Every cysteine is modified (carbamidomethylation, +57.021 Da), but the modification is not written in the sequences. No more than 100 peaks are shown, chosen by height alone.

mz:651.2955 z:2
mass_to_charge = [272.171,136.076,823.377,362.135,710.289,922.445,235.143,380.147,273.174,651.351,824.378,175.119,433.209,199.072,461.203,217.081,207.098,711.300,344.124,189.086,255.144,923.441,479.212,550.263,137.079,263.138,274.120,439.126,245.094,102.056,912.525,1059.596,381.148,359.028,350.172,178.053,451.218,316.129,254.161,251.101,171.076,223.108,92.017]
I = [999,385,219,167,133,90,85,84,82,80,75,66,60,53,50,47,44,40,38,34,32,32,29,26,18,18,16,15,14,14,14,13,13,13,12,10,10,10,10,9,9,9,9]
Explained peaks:
272.171: y2
136.076: Imm-Y
823.377: y6
362.135: b3-18
710.289: y5
922.445: y7
235.143: int. YV-28
380.147: b3
273.174: y2+i
824.378: y6+i
175.119: y1
199.072: b2-18
461.203: b4-18
217.081: b2
189.086: a2
255.144: y2-17
923.441: y7+i
479.212: b4
550.263: y4
137.079: Imm-Y+i
263.138: int. YV
274.120: int. LC
439.126: int. CYD
102.056: a1
381.148: b3+i
350.172: int. SYV
451.218: a4
254.161: y2-18
251.101: int. SY
223.108: int. SY-28
Proposed peptide: ESYVLCYDPR
Conf.: very high
Modifications: only the fixed ones
Elemental formula: C57H84N14O19S
Calculated mass: 1300.5758 Da
Backbone bonds with an ion: 7 of 9
Species: Homo sapiens
Order taken from the database: E1-S2, Y7-D8

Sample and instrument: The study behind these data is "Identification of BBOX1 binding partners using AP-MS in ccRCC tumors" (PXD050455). The sample comes from Homo sapiens. Recorded for this sample: material: cell-derived xenograft tumor; extract: HA-agarose immunoprecipitate, tryptic digest. The proteins underwent trypsin digestion. Fragmentation was carried out by HCD, with Q Exactive HF as the instrument.